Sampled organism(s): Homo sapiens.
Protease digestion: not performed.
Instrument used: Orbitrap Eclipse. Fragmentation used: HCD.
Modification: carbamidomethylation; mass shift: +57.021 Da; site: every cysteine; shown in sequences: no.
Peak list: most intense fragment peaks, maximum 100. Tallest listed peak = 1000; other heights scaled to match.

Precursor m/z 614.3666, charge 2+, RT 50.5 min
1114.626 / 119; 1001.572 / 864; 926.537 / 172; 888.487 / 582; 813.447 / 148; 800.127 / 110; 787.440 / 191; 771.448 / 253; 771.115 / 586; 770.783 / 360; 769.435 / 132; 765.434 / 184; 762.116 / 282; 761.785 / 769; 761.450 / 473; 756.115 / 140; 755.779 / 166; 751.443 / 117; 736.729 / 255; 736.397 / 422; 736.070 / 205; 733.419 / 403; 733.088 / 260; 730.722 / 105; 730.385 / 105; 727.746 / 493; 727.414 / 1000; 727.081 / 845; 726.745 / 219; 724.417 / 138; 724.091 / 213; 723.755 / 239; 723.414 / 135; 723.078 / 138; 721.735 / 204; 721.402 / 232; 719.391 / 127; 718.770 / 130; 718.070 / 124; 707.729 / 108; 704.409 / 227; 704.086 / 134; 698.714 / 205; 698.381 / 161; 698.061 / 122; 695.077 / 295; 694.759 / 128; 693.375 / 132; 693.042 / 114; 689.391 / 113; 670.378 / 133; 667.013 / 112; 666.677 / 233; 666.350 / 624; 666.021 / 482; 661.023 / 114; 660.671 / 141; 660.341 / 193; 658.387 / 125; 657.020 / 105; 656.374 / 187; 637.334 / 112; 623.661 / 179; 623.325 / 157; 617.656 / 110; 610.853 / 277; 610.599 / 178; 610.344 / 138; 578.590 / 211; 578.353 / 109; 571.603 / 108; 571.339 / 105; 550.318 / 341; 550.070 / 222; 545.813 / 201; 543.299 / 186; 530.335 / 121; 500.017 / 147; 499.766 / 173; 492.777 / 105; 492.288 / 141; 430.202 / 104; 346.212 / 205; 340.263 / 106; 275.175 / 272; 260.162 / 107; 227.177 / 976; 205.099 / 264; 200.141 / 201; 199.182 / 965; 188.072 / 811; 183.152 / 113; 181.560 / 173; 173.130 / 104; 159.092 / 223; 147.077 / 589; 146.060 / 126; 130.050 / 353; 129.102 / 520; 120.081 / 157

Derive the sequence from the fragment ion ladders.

Given a precursor m/z of 614.3666 and a charge of 2+, the neutral mass equals 1226.719 Da.

y series from the C-terminal end, starting value H2O + H+ (19.018):
y(n) 147.077: +128.059 = tentatively Q, or A + G, order unknown
y(n) 275.175: +128.098 = K
y(n) 346.212: +71.037 = A
y(n) 530.335: +184.123 = tentatively A + L/I, order unknown
y(n) 658.387: +128.052 = Q
y(n) 787.440: +129.053 = E
y(n) 888.487: +101.047 = T
y(n) 1001.572: +113.085 = L/I
Difference between MH+ and the last y ion: 226.15 = a gap consistent with L/I + L/I

b ladder, read from the N-terminal end, beginning with a proton (1.007):
b2 227.177: +226.170 = a gap consistent with L/I + L/I
b3 340.263: +113.086 = L/I

These steps get as far as <gap 226.170>LTEQ<gap 184.123>AK<gap 128.059>, leaving the gaps open. Each L may be isoleucine.

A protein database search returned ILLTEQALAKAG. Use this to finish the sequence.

226.170 Da is IL, whose residues add up to 226.168.
184.123 Da is AL, whose residues add up to 184.121.
128.059 Da is AG, whose residues add up to 128.059.
The peptide's calculated mass is 1226.723 Da.

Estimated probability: 99%
Fragment annotation:
b2: 227.18
a2: 199.18
y10: 1001.57
y2: 147.08
y9: 888.49
y3: 275.18
y4: 346.21
y8: 787.44
y10-H2O²⁺: 492.29
y8-H2O: 769.44
y7: 658.39
y6: 530.34
b7-H2O: 751.44
b3: 340.26
y10-NH3²⁺: 492.78